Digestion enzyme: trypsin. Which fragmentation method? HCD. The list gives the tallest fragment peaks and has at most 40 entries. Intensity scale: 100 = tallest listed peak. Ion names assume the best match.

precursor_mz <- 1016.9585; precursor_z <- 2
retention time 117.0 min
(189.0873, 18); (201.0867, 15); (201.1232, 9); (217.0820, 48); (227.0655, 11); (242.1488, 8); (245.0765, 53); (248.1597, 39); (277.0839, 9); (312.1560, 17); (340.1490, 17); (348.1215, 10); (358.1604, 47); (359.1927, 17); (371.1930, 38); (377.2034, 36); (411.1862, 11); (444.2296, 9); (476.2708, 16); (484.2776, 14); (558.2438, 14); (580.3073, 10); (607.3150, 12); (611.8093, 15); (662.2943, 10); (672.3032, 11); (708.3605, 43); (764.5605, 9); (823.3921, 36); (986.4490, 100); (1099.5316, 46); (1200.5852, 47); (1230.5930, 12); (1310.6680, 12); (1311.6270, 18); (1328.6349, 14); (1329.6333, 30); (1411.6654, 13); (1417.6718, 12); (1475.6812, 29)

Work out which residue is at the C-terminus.
Lysine, symbol K.

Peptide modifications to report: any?
Yes. To report: oxidation on M6.

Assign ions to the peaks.
248.16 = y2 | 377.20 = y3 | 476.27 = y4 | 607.32 = y5 | 708.36 = y6 | 823.39 = y7 | 986.45 = y8 | 1099.53 = y9 | 1200.59 = y10 | 1328.63 = y11 | 1475.68 = y12 | 245.08 = b2 | 358.16 = b3 | 558.24 = b5 | 359.19 = y3-18 | 1311.63 = y11-17 | 227.07 = b2-18 | 340.15 = b3-18 | 411.19 = b4-18 | 217.08 = a2 | 201.09 = int AE | 277.08 = int EM(+15.99) | 348.12 = int AEM(+15.99)

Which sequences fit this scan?
#1 EDIAEM(+15.99)QTIYDTMVETK (confident)